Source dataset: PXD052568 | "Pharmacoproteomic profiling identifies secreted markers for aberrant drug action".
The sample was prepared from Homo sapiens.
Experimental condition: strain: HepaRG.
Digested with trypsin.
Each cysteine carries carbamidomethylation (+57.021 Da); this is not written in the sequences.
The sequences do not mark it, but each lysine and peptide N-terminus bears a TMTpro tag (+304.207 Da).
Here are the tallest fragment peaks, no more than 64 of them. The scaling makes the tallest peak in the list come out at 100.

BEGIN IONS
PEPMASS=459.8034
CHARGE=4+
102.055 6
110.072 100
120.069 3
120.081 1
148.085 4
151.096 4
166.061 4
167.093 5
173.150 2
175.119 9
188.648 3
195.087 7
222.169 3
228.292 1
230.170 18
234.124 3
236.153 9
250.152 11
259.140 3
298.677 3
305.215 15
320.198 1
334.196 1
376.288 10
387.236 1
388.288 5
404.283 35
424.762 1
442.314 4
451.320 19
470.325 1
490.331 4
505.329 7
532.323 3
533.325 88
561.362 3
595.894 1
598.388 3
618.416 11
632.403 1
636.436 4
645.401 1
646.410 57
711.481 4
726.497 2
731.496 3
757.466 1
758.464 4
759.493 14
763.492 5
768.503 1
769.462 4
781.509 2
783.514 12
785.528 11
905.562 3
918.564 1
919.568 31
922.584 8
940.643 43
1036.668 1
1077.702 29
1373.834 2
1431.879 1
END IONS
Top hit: VELIHGKK (99%)
Elemental formula: C66[13C]21H149N15[15N]6O20
Cleavages seen: 7 of 7
From protein: Cytoskeleton-associated protein 5 (CKAP5, Q14008)
Position in protein: 497-504
Protein's organism: Homo sapiens
Stretches of unproven order: none
Labelled peaks: y1 (451.320), y2²⁺ (442.314), y3 (940.643), y4 (1077.702), y5²⁺ (595.894), b1 (404.283), b2 (533.325), b3 (646.410), b4 (759.493), a1 (376.288), a2 (505.329), a3 (618.416), a4 (731.496), int(HG-CO) (167.093), int(HG) (195.087), int(GK) (490.331), E immonium (102.055), H immonium (110.072), cleaved tag (305.215)